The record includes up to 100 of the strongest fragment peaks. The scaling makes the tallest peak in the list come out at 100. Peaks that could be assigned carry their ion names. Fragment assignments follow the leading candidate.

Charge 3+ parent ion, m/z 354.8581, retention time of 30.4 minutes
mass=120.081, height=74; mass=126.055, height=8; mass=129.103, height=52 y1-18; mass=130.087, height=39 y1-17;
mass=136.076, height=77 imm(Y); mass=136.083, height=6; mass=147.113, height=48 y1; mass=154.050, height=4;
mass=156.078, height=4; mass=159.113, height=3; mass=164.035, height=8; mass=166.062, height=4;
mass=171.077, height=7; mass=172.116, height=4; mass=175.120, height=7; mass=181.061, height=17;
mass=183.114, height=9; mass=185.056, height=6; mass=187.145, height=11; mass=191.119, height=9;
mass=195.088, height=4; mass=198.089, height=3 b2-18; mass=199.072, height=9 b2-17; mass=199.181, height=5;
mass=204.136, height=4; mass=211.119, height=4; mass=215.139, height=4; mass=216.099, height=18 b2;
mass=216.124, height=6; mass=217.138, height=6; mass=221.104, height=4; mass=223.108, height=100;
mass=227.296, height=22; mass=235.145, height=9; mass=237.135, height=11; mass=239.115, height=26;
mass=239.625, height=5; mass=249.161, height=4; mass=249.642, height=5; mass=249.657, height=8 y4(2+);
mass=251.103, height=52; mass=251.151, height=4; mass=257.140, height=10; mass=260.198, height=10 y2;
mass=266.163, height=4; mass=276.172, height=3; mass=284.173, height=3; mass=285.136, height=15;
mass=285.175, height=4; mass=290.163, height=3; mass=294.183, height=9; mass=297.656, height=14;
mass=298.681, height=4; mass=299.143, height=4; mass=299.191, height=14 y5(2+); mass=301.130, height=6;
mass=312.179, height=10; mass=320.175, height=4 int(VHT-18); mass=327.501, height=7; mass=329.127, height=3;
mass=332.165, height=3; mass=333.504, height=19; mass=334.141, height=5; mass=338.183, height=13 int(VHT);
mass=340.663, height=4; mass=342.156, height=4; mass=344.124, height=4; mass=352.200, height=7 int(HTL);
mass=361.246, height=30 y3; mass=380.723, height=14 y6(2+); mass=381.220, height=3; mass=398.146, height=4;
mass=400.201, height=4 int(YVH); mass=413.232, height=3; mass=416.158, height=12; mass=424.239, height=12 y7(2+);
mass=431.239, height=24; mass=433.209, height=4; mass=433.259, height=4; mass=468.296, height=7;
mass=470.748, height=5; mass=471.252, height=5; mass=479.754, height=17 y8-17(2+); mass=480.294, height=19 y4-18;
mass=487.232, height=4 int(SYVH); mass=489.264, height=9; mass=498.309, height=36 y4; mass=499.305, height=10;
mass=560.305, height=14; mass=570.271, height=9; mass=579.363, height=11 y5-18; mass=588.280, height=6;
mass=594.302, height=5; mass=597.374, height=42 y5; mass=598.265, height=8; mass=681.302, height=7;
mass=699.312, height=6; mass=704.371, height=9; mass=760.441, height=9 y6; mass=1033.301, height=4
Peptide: SQSYVHTLK - 0.99
PTMs: none
Chemical formula: C47H75N13O15
Monoisotopic mass: 1061.5506 Da
Share of listed intensity explained: 40%
Bond coverage: 7 of 8
Residues the ladder does not order: S1-Q2

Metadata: Sample origin: Arabidopsis thaliana. Conditions of this sample: strain: Col-0; material: seedlings, 7-day-old; extract: streptavidin pull-down of biotinylated proteins, on-bead trypsin digest. Enzyme: trypsin. The measurements used Orbitrap Exploris 480 as the mass spectrometer and HCD for fragmentation.